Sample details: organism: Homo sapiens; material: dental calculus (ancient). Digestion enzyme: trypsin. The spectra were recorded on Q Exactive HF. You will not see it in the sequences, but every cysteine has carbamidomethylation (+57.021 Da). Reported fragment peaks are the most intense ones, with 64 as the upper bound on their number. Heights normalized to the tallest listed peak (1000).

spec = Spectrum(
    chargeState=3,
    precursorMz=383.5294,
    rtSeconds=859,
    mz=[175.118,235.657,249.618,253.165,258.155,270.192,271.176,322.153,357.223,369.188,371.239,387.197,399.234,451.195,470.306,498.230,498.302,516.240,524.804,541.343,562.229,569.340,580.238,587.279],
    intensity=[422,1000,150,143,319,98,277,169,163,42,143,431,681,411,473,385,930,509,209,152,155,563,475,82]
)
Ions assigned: 175.118 is y1 +R; 322.153 is y2 +M[+15.9949]; 451.195 is y3 +E; 580.238 is y4 +E; 270.192 is b2 +LR; 399.234 is b3 +E; 498.302 is b4 +V; 569.340 is b5 +A; 258.155 is y2-64; 387.197 is y3-64; 516.240 is y4-64; 562.229 is y4-18; 587.279 is y5-64; 253.165 is b2-17; 371.239 is a3; 470.306 is a4; 541.343 is a5
Proposed sequence: LREVAEEM[+15.9949]R
Reliability: secure, 99%
Competing matches: n/a
Modified residues: oxidation on M8
Theoretical neutral mass: 1147.5656 Da
Bond coverage: 7 of 8
Measured neutral mass: 1147.566 Da
Order not shown by the fragments: L1-R2